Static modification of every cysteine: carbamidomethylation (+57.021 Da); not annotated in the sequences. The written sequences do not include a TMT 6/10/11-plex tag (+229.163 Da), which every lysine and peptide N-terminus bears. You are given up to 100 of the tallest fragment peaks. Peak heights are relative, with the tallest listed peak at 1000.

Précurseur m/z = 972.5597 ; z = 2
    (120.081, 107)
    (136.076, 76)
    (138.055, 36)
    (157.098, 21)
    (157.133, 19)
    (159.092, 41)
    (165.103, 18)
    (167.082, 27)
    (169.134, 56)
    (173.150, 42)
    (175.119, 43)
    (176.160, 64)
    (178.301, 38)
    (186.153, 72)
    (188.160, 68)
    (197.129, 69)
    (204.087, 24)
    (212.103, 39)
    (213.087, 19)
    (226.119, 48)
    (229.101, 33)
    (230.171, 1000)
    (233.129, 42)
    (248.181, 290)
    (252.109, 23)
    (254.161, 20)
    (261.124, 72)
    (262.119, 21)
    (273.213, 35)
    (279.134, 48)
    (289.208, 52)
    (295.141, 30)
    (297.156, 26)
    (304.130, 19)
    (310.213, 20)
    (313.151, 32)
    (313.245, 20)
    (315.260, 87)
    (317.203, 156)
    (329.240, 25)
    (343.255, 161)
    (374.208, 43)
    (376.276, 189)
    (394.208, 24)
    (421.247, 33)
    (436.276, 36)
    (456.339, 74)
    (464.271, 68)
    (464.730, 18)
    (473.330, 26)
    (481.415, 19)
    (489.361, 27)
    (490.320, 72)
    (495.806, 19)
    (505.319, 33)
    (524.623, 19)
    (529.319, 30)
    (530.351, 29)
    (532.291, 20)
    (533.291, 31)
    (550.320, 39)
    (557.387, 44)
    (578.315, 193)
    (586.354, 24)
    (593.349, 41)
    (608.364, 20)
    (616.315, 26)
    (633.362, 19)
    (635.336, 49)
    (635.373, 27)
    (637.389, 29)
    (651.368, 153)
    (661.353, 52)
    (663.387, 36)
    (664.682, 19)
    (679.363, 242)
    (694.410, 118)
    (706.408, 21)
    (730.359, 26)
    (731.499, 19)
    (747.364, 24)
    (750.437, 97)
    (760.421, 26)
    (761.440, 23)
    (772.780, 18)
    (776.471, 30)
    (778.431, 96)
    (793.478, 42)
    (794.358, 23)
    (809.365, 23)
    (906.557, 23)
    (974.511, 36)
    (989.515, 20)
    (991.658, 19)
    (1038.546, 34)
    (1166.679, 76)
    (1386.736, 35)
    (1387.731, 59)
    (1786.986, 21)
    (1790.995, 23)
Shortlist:
1) SFNTVPYIVGFNK (99%)
Modified residues: only the fixed ones | Molecular formula: C87[13C]8H144N18[15N]2O23 | Error: +6.5 ppm | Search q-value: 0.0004 | Source protein: Carboxylesterase 1C (Ces1c, P23953) | Taxon: Mus musculus | Residues the ladder does not order: P6-Y7
Labelled peaks:
376.276  y1
490.320  y2
637.389  y3
694.410  y4
793.478  y5
906.557  y6
1166.679  y8
317.203  b1
464.271  b2
578.315  b3
679.363  b4
778.431  b5
1038.546  b7
661.353  b4-H2O
760.421  b5-H2O
289.208  a1
436.276  a2
550.320  a3
651.368  a4
750.437  a5
374.208  int. PYI
120.081  F immonium
136.076  Y immonium
230.171  whole tag

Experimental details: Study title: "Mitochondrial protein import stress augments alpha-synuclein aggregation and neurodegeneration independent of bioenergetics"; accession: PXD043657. Organism of origin: Mus musculus. Conditions of this sample: material: spinal cord, Triton X-100 insoluble fraction; extract: 0.5% Triton X-100 insoluble fraction. Digestion protease: trypsin. MS instrument: Orbitrap Fusion Lumos.